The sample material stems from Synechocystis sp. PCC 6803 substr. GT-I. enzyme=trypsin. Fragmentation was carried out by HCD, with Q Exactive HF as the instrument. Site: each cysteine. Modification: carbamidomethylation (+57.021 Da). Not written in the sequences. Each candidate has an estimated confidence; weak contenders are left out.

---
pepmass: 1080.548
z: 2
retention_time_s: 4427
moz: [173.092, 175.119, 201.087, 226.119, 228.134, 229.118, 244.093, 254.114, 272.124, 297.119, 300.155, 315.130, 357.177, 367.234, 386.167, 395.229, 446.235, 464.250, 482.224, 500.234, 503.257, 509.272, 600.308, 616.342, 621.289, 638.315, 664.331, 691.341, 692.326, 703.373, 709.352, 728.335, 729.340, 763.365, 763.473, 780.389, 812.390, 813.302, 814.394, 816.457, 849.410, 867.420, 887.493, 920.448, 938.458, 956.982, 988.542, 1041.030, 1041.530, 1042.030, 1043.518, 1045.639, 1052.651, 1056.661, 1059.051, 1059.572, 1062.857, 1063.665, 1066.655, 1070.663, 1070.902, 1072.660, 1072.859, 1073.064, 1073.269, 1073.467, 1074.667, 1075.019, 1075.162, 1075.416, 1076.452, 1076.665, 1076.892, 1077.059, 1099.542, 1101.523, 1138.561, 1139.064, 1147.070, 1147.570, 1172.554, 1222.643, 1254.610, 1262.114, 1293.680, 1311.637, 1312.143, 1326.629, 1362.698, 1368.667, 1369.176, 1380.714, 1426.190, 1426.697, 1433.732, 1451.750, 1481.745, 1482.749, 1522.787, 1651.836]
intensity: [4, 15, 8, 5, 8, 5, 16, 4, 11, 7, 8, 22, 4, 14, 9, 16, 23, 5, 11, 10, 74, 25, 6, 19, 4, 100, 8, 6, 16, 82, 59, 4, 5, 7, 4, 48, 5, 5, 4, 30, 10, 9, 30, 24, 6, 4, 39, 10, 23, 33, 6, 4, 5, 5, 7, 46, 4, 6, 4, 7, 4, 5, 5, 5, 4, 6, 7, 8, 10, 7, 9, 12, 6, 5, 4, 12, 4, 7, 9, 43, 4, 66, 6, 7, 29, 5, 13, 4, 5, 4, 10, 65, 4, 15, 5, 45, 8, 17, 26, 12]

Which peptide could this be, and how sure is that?
  (pyro)-QGLLNEAASAYATAISLGPSSR (prob. 99%)

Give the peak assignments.
int. AT 173.09
y1 175.12
int. EA 201.09
int. LN 228.13
int. NE 244.09
int. EAA-H2O 254.11
int. EAA 272.12
int. NEA-H2O 297.12
int. NEA 315.13
int. LNE 357.18
a4 367.23
int. NEAA 386.17
b4 395.23
y4 446.24
y5 503.26
b5 509.27
y6 616.34
b6-NH3 621.29
b6 638.32
b7-H2O 691.34
b7-NH3 692.33
y7 703.37
b7 709.35
b8-NH3 763.37
b8 780.39
y8 816.46
b9-H2O 849.41
b9 867.42
y9 887.49
b10-H2O 920.45
b10 938.46
y10 988.54
y11 1059.57
b11 1101.52
b12 1172.55
y12 1222.64
y13 1293.68
b14-H2O 1326.63
y14-H2O 1362.70
y14 1380.71
y15-H2O 1433.73
y15 1451.75
y16 1522.79
y17 1651.84

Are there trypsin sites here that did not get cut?
Missed cleavages: none.

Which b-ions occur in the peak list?
b4, b5, b6, b7, b8, b9, b10, b11 and b12.

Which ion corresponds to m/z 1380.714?
m/z 1380.714 is y14: the last 14 residues (SAYATAISLGPSSR), charge 1+.